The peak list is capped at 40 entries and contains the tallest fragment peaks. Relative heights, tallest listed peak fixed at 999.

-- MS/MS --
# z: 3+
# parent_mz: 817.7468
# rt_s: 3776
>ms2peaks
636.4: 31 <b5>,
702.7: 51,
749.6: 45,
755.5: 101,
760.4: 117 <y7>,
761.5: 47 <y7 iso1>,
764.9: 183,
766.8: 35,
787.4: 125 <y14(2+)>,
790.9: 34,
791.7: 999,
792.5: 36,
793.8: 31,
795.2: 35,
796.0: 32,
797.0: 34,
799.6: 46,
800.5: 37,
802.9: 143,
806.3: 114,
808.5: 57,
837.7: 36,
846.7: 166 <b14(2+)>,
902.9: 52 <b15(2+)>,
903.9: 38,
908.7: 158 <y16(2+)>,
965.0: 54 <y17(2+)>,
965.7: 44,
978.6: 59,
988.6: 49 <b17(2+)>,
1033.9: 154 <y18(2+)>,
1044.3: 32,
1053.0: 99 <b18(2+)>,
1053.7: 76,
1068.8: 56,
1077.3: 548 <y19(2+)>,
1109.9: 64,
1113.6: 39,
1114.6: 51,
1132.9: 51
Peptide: (+57.02)-LQSHIENLQNRGEDIGNEISK (prob. 60%)
Observed mass: 2450.219 Da

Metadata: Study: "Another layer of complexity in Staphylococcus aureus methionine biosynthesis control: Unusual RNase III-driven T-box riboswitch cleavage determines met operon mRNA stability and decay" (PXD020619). The material is from Staphylococcus aureus subsp. aureus str. Newman. The peptides result from digestion with trypsin. The fragmentation method was CID. Fragment tolerance: 0.5 m/z.